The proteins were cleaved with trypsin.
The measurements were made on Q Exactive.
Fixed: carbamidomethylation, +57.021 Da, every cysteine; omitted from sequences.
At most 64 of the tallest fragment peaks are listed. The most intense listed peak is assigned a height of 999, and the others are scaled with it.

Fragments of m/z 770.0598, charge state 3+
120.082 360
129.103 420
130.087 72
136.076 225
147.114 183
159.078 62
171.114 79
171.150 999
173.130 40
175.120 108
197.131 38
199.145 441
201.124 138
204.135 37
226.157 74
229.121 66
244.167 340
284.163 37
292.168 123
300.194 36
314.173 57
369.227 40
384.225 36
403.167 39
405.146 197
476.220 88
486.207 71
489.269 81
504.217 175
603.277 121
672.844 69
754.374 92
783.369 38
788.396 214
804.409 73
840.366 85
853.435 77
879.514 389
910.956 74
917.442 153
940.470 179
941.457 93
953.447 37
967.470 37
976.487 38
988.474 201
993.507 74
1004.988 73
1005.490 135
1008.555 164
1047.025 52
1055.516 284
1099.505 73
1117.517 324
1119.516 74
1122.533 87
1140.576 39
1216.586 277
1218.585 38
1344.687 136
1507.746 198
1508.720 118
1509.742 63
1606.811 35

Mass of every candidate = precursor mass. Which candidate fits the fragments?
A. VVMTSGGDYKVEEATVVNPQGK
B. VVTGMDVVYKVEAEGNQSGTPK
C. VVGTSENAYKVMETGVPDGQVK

B
Matching the b and y ions to the spectrum gives 5 for A, 21 for B and 5 for C.

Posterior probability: 0.99
Peak assignments: 171.150 (a2); 199.145 (b2); 129.103 (y1-H2O); 244.167 (y2); 1117.517 (y11); 1055.516 (y20 2+); 1216.586 (y12); 136.076 (immonium Y); 788.396 (y8); 988.474 (y10); 1507.746 (y14); 405.146 (int TGMD); 147.114 (y1); 917.442 (y9); 201.124 (int VT); 1344.687 (y13); 1005.490 (y19 2+ M+1); 292.168 (int YK); 603.277 (b6); 754.374 (y14 2+); 489.269 (y5); 853.435 (y16 2+); 226.157 (y2-H2O); 910.956 (y17 2+); 1004.988 (y19 2+); 1099.505 (y11-H2O); 130.087 (y1-NH3); 672.844 (y13 2+); 229.121 (int VE); 159.078 (int TG); 314.173 (int DVV); 173.130 (int VT-CO); 403.167 (int GMDV); 976.487 (y18 2+); 967.470 (y18-H2O 2+); 300.194 (b3); 384.225 (y4-H2O); 1606.811 (y15)